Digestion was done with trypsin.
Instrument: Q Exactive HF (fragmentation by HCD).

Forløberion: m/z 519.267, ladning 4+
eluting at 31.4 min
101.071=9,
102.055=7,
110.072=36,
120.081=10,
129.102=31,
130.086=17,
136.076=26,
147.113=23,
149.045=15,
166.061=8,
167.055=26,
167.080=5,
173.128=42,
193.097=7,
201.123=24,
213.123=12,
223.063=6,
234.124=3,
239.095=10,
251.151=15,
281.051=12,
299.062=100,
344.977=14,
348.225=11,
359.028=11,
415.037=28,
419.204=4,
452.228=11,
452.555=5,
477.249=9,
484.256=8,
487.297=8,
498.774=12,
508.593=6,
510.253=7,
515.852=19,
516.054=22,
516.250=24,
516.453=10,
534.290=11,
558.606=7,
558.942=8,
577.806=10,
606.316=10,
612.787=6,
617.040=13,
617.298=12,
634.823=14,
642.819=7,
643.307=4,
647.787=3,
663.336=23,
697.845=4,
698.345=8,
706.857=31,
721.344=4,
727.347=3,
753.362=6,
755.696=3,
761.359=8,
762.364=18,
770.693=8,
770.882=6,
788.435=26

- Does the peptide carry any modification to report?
  None to report.

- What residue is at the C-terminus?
  That is lysine (K).

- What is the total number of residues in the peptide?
  Peptide length = 20 residues.

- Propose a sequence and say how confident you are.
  {"SLLGYQSGGGSAGEDHVRRK": "99%"}

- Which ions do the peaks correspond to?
  147.113: y1
348.225: y5^2
498.774: y8^2
577.806: y10^2
606.316: y11^2
634.823: y12^2
663.336: y13^2
706.857: y14^2
770.882: y15^2
201.123: b2
534.290: b5
129.102: y1-H2O
130.086: y1-NH3
697.845: y14-H2O^2
698.345: y14-NH3^2
762.364: y15-NH3^2
173.128: a2
101.071: imm Q
102.055: imm E
110.072: imm H
136.076: imm Y

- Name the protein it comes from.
  Cytochrome P450 20A1 (Cyp20a1, Q8BKE6), residues 106 to 125.

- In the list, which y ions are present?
  y1, y5, y8, y10, y11, y12, y13, y14 and y15.

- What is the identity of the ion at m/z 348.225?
  The ion observed at m/z 348.225 is y5^2. It represents the last 5 residues (HVRRK), charge 2+.